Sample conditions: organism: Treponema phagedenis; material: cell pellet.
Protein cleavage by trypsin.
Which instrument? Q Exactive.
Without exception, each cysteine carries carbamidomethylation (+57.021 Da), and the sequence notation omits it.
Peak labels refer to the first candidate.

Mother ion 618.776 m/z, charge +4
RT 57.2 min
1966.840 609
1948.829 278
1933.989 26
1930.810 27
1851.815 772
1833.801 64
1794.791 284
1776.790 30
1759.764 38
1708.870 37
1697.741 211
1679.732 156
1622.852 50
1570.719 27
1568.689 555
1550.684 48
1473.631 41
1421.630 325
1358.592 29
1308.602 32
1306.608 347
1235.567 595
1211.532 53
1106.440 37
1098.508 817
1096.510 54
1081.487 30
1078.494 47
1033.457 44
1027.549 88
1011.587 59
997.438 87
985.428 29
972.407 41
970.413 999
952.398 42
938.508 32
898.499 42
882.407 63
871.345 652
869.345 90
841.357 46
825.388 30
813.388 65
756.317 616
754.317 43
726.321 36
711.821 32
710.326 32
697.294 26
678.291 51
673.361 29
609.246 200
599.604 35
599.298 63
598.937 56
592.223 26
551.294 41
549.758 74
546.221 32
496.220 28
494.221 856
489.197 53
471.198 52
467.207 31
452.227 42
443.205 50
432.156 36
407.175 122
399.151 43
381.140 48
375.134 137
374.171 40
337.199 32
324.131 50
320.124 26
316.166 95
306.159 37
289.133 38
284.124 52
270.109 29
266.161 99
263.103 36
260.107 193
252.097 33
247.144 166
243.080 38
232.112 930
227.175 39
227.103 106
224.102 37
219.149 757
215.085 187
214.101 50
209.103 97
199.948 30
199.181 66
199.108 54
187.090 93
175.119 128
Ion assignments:
175.119,y1
199.108,internal PE-CO
209.103,internal AH
219.149,a2
227.103,internal PE
232.112,internal VC-CO
247.144,b2
260.107,internal VC
263.103,internal FD
266.161,internal HK
270.109,internal DGP
284.124,internal GPE
289.133,y2-NH3
306.159,y2
320.124,internal FDG
324.131,internal DAH
337.199,internal AHK
374.171,internal PEF
375.134,internal CVD
399.151,internal DGPE
407.175,b3
432.156,internal CVDG
452.227,internal DAHK
471.198,internal FDAH
489.197,internal PEFD
494.221,y4
549.758,y9++
592.223,y5-NH3
598.937,y15+++
609.246,y5
678.291,b6
697.294,internal PEFDAH
756.317,y6
871.345,y7
952.398,y8-H2O
970.413,y8
1033.457,y18++
1081.487,y9-NH3
1098.508,y9
1235.567,y10
1306.608,y11
1421.630,y12
1550.684,y13-H2O
1568.689,y13
1679.732,y14-H2O
1697.741,y14
1776.790,y15-H2O
1794.791,y15
1833.801,y16-H2O
1851.815,y16
1948.829,y17-H2O
1966.840,y17
Best candidate: FVCVDGPEFDAHKVDFDGMMR
Estimated confidence: 0.99
Next best: none in contention
Chemical formula: C108H158N28O33S3
Intensity explained: 84%
Backbone bonds with an ion: 18 of 20
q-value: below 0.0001
Protein: Sulfide dehydrogenase subunit beta (sudB, A0A0B7GTU7)
Neutral mass: 2471.075 Da